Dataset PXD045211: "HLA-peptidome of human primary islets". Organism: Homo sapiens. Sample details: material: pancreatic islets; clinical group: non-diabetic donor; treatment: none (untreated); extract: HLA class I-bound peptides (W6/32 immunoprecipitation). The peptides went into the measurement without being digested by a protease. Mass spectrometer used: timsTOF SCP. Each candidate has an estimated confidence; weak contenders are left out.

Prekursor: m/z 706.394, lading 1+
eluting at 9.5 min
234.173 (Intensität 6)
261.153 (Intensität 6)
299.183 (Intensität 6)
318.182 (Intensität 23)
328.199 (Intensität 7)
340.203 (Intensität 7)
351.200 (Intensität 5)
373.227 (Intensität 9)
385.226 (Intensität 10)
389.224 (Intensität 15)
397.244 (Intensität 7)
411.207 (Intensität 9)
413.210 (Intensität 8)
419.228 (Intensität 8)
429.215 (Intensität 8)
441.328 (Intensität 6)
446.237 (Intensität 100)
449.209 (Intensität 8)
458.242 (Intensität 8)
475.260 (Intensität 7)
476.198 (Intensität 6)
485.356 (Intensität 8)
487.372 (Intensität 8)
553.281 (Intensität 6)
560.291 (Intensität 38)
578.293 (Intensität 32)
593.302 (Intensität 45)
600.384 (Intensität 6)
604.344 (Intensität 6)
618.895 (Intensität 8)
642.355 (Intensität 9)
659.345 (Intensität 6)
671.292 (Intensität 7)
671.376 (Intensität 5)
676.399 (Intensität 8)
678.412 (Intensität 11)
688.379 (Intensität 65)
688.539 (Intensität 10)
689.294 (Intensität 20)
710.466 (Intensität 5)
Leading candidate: LFGAGGGK
Assignment confidence: firm, 99%
Elemental formula: C32H51N9O9
Order taken from the database: none
Annotation: 261.153 (b2), 318.182 (b3), 389.224 (b4), 429.215 (y6-NH3), 446.237 (b5), 560.291 (b7), 593.302 (y7), 688.379 (p-H2O)